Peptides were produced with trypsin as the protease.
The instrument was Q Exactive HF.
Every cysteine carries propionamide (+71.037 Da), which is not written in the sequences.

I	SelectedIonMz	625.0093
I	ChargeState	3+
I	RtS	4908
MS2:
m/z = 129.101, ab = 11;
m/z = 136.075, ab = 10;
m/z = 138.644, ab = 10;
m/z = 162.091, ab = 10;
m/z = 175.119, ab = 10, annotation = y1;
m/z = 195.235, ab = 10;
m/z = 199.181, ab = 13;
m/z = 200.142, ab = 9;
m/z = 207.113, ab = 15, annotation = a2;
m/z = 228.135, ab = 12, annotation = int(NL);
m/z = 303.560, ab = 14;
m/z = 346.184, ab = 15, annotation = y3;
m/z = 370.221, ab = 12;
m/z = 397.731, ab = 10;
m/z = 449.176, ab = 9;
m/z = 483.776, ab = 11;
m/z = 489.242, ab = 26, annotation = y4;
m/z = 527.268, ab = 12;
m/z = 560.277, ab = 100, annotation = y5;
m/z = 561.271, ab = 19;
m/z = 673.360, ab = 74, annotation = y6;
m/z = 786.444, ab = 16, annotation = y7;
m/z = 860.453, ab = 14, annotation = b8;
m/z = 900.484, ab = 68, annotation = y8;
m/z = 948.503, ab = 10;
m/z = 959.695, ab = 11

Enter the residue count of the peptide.
17 residues long.

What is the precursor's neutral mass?
Neutral mass: 1872.006 Da; formula: (m/z − 1.00728) × 3.

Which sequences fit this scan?
FSPLTSNLINLLAE(me)NGR - very likely, 90%

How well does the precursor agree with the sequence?
Referenced to the computed m/z of 625.0108, the error is -2.4 ppm.

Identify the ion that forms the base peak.
The ion y5 accounts for m/z 560.277: the last 5 residues (AENGR), charge 1+.

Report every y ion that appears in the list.
y1, y3, y4, y5, y6, y7 and y8.